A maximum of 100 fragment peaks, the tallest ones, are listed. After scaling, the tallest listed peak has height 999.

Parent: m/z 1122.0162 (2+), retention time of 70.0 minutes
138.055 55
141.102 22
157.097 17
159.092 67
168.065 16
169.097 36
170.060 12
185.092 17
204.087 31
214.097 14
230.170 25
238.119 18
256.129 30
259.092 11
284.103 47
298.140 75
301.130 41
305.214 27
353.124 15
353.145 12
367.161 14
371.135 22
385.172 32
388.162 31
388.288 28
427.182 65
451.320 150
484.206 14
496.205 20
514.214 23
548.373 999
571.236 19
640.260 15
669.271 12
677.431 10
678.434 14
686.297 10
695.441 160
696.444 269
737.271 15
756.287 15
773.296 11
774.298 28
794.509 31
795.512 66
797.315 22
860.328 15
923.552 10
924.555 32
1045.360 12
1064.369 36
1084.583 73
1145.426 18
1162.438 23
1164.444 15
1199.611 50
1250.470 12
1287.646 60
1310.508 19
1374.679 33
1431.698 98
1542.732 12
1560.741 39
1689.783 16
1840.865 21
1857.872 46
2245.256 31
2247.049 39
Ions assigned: 451.32 [y1]; 548.37 [y2]; 695.44 [y3]; 794.51 [y4]; 923.55 [y5]; 301.13 [b2]; 388.16 [b3]; 677.43 [y3-H2O]; 284.10 [b2-NH3]; 371.14 [b3-NH3]; 797.32 [b7-NH3]; 141.10 [int. PA-CO]; 157.10 [int. SP-CO]; 169.10 [int. PA]; 185.09 [int. SP]; 238.12 [int. SPA-H2O]; 256.13 [int. SPA]; 259.09 [int. EE]; 298.14 [int. PAE]; 385.17 [int. SPAE]; 427.18 [int. PAEE]; 484.21 [int. PAEEG]; 571.24 [int. PAEEGS]; 159.09 [W immonium]; 305.21 [cleaved tag]
Possible sequences:
* WNSPAEEGSSDC[Carbamidomethyl]EVFPK[TMTpro] (90%)
PTMs: carbamidomethylation on C12 and a TMTpro tag on K17
Formula: C91[13C]7H144N22[15N]2O34S
Calculated mass: 2242.0173 Da
Precursor mass error: +0.2 ppm
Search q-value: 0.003
From protein: Heat shock 70 kDa protein 4 (Hspa4, O88600)
Protein positions: 406-422
Protein's organism: Rattus norvegicus
Residues whose order the peaks leave open: W1-N2, P4-C12

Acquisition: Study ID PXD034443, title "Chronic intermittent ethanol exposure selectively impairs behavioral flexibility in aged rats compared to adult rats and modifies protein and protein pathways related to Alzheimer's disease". The sample is from Rattus norvegicus. Conditions of this sample: material: hippocampus; time: young adult (8 weeks old at start); tmt mix: ethanol gavage and water gavage rats; fraction: 9. Protease for the digest: trypsin. Analysis was carried out on Q Exactive HF.